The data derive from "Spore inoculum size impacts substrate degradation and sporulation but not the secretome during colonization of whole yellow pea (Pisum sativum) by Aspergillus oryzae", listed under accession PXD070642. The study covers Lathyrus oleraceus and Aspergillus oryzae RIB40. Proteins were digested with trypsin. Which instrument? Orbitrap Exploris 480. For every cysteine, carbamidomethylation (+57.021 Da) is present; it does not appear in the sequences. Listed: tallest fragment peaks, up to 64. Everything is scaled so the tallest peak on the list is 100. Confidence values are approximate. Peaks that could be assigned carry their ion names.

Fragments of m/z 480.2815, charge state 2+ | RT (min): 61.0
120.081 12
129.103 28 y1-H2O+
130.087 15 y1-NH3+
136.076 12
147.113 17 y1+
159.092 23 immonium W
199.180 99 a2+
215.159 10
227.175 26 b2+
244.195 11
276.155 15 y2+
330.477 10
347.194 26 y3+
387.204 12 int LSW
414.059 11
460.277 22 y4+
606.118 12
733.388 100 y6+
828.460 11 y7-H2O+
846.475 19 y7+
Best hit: LLSWLAEK
Probability correct: 99%
Mods: none
Calculated monoisotopic mass: 958.5488 Da
Error: -0.3 ppm
Explained intensity: 84%
Protein: Acid phosphatase (AO090011000300, Q2U0U6)
Species: Aspergillus oryzae
Measured neutral mass: 958.548 Da
Residues the ladder does not order: S3-W4